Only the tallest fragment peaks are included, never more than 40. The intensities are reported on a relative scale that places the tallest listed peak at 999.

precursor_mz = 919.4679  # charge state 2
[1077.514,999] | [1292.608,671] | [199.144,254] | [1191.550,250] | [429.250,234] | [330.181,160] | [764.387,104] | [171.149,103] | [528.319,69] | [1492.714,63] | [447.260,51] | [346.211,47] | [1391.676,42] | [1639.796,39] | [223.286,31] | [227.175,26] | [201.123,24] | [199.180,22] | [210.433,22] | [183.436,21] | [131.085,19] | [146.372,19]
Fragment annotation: 1077.514: y(10) | 1292.608: y(12) | 199.144: b(2) | 1191.550: y(11) | 429.250: b(4)-H2O | 764.387: y(7) | 171.149: a(2) | 528.319: b(5)-H2O | 1492.714: y(14) | 447.260: b(4) | 346.211: b(3) | 1391.676: y(13) | 1639.796: y(15) | 201.123: internal TV
Top candidate: VVFTVTNPTDQTATTSR
Conf.: 90%
Modifications: none
Elemental formula: C78H128N22O29
Calculated mass: 1836.9218 Da
Mass error: -0.3 ppm
Bonds covered: 7 of 16
Protein match: Late embryogenesis abundant protein LEA-2 subgroup domain-containing protein (NVIE_013120, A0A060HQV1)
Order taken from the database: P8-D10, Q11-R17

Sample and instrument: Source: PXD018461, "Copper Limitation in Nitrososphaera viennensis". This one is from Nitrososphaera viennensis EN76. Experimental condition: strain: EN76; material: cells; treatment: copper limitation (TETA chelator); time: 13 days; extract: TRIzol protein extract. The digesting enzyme was trypsin. Analysis was carried out on Q Exactive Plus. The software merged each recognised isotope cluster into one peak at charge 1.